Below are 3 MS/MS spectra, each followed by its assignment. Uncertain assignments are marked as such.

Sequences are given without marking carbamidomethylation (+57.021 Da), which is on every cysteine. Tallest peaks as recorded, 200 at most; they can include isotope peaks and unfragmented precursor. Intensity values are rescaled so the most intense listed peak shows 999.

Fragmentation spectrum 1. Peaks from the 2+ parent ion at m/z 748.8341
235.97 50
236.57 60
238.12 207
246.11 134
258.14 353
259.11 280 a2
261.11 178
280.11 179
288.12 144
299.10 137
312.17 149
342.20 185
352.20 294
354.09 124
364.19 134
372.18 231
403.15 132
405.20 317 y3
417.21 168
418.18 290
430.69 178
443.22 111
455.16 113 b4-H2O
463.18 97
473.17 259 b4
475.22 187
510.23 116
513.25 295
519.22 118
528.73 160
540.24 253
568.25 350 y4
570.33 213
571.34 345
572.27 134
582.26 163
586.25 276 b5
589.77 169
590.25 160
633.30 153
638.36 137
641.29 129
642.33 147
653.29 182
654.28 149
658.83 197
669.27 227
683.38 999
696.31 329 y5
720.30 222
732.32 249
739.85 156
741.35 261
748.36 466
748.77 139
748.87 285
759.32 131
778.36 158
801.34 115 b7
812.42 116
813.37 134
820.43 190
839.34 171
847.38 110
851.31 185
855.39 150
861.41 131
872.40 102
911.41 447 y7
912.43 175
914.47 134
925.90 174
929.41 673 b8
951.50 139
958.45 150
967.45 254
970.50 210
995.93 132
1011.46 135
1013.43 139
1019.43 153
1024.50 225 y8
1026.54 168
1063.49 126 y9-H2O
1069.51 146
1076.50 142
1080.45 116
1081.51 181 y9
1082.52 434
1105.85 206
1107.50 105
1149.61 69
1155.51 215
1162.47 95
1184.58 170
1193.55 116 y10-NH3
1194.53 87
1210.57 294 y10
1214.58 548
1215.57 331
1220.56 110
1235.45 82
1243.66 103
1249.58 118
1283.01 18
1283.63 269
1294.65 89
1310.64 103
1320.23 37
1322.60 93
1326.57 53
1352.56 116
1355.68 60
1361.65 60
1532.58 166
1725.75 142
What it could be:
1. [+26.0157]-EMEGLSQQYEEK [probable]
Theoretical neutral mass: 1495.6501 Da | Matched intensity: 19% | Cleavages seen: 7 of 11 | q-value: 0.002 | Protein: Myosin-11 (Myh11, O08638) | Residues: 1400-1411 | Taxon: Mus musculus

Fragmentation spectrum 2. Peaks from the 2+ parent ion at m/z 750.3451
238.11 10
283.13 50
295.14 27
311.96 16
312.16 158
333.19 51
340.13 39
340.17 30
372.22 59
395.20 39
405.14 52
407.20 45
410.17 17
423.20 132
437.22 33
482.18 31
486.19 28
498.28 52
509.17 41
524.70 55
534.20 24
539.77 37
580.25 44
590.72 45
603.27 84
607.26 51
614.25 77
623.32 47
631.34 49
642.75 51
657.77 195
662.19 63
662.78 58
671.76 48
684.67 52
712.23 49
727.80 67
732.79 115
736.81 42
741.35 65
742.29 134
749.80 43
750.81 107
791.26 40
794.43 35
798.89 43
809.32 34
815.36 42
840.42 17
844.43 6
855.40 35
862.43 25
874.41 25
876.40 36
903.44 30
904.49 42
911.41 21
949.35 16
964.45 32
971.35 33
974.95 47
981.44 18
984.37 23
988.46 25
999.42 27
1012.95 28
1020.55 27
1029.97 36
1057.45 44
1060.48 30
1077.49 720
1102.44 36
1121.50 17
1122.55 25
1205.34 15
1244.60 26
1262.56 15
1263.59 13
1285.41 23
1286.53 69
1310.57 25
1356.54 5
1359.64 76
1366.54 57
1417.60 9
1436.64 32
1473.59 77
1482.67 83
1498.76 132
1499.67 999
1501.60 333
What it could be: not identified

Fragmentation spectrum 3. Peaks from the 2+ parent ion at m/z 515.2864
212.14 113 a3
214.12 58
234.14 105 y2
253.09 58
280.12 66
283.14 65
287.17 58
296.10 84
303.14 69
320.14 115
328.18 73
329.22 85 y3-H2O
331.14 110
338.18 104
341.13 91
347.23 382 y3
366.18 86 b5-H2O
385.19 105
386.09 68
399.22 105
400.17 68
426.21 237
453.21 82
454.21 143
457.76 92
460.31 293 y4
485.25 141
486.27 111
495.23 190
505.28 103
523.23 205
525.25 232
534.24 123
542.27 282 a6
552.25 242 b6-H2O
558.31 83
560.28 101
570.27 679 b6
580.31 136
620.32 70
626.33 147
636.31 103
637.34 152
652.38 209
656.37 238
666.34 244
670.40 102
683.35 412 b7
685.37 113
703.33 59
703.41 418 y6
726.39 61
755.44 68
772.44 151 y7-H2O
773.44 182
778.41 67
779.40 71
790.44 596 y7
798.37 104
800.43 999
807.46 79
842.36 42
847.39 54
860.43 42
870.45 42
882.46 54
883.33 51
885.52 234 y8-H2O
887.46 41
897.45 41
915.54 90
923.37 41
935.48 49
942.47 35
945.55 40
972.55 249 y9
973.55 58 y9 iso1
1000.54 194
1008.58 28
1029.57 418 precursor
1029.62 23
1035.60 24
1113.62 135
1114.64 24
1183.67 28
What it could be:
1. GS[-18.0106]LSGWILSK [favoured]
2. GSLS[-18.0106]GWILSK [outside chance]

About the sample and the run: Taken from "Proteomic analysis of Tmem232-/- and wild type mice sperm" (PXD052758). This one is from Mus musculus. Protease: trypsin. The mass spectrometer was timsTOF Pro. The software merged each recognised isotope cluster into one peak at charge 1.